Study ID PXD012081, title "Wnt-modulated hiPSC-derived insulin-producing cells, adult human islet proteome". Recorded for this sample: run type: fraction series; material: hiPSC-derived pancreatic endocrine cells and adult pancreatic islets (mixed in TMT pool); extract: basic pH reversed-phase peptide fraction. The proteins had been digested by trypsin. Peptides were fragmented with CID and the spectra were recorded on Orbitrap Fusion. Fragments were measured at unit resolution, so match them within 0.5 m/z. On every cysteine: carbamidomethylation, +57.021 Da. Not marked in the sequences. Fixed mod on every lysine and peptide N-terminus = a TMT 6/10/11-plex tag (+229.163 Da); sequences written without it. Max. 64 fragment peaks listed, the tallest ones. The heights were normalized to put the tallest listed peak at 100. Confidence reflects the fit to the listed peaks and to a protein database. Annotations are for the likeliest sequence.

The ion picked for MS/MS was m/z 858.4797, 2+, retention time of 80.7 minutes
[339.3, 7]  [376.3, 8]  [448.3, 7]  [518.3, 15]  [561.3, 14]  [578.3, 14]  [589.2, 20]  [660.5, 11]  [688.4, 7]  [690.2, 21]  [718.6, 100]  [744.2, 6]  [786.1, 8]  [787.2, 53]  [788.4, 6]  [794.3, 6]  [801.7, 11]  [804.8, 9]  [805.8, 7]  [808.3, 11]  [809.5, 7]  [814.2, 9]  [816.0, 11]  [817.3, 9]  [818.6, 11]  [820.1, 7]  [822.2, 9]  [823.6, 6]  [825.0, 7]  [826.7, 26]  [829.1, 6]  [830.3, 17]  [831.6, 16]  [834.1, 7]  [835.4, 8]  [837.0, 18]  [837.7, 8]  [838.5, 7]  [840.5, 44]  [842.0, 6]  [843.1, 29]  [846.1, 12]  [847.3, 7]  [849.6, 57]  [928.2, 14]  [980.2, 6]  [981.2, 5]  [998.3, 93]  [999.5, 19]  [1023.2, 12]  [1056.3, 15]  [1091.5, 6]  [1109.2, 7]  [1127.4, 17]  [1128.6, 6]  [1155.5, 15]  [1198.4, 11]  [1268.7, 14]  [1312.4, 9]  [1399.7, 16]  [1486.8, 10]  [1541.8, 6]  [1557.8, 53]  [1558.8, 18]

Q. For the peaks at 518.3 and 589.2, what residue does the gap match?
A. The gap equals 70.9 and corresponds to alanine (A), which has a residue mass of 71.0.

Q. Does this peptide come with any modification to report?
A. No, there is none to report.

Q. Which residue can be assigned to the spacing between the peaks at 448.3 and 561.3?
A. A residue mass of 113.1, that of leucine or isoleucine (L/I), matches the observed gap of 113.0.

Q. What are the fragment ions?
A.
448.3,y4
561.3,y5
660.5,y6
998.3,y9
1127.4,y10
1198.4,y11
1312.4,y12
1399.7,y13
518.3,b3
589.2,b4
718.6,b5
1056.3,b8
1155.5,b9
1268.7,b10
1541.8,b13
376.3,a2
690.2,a5
787.2,a6
849.6,p-H2O 2+
999.5,y9 isotope
1128.6,y10 isotope

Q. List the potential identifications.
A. SSNAEPLQVLSVSR (99%)

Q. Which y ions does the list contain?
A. y4, y5, y6, y9, y10, y11, y12 and y13.